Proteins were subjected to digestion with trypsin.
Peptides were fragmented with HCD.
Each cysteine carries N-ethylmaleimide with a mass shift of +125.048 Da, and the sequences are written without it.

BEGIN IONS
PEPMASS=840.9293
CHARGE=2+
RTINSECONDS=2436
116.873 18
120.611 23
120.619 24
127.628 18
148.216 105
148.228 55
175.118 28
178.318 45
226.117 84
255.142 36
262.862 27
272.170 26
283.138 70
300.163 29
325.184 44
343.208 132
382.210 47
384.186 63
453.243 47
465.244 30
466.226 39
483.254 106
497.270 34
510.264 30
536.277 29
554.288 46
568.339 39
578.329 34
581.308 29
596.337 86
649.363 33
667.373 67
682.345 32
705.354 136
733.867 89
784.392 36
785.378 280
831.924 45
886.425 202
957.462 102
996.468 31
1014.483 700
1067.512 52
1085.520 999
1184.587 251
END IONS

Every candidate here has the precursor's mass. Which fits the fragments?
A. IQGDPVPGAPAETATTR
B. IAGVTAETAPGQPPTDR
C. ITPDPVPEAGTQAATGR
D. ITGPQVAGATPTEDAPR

D fits best. Matched b and y ions: 3 for A, 2 for B, 3 for C and 15 for D.

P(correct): 0.99
Identified fragments:
* 1085.520 = y11
* 1014.483 = y10
* 785.378 = y7
* 1184.587 = y12
* 886.425 = y8
* 705.354 = y14^2
* 343.208 = y3
* 957.462 = y9
* 733.867 = y15^2
* 596.337 = b6
* 226.117 = internal PQ
* 283.138 = internal GPQ
* 667.373 = b7
* 384.186 = internal TGPQ
* 1067.512 = y11-18
* 453.243 = internal PQVAG
* 382.210 = internal GPQV
* 831.924 = parent-18^2
* 325.184 = internal PQV
* 784.392 = y16^2
* 255.142 = y2-17
* 578.329 = b6-18
* 497.270 = b5
* 649.363 = b7-18
* 996.468 = y10-18
* 175.118 = y1
* 272.170 = y2